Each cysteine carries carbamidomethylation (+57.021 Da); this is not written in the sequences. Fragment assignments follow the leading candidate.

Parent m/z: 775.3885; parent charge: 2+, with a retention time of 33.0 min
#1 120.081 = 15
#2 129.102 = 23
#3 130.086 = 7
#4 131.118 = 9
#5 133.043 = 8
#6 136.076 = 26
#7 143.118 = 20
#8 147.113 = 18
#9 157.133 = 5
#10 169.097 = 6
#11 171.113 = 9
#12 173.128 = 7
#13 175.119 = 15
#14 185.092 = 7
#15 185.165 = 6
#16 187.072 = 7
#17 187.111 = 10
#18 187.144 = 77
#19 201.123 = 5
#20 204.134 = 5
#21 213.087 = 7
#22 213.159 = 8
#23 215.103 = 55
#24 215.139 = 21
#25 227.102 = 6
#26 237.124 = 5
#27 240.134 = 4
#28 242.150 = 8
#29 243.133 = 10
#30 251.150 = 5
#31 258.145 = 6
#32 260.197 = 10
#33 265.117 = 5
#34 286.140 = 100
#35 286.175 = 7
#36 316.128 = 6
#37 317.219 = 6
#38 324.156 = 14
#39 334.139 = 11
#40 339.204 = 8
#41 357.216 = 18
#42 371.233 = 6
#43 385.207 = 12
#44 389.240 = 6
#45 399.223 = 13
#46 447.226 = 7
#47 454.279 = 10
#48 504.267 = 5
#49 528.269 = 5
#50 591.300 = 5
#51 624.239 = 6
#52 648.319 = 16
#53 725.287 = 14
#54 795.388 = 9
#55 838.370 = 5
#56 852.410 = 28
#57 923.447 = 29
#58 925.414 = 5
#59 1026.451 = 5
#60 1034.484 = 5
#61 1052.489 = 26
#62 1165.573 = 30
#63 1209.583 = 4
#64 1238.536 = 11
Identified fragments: 147.113: y1+ +K; 260.197: y2+ +L; 389.240: y3+ +E; 504.267: y4+ +D; 591.300: y5+ +S; 648.319: y6+ +G; 795.388: y7+ +F; 852.410: y8+ +G; 923.447: y9+ +A; 1052.489: y10+ +E; 1165.573: y11+ +L; 215.103: b2+ +VD; 286.140: b3+ +A; 385.207: b4+ +V; 129.102: y1-H2O+; 130.086: y1-NH3+; 371.233: y3-H2O+; 1034.484: y10-H2O+; 258.145: a3+; 357.216: a4+; 143.118: AV-CO internal; 171.113: AV internal; 185.165: VL-CO internal; 187.072: DA internal; 213.159: VL internal; 215.139: LE-CO internal; 243.133: LE internal; 399.223: DAVL internal; 120.081: immonium F
Peptide matches: {"VDAVLEAGFGSDELK": "99%"}
Molecular formula: C68H108N16O25
Monoisotopic mass: 1548.7672 Da
Precursor error: -3.0 ppm
Backbone bonds with an ion: 13 of 14
Precursor neutral mass: 1548.762 Da
Order not fixed by the main ion series: V1-D2

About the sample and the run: Cleaved with trypsin. Fragment spectra were generated by HCD and measured on Q Exactive HF.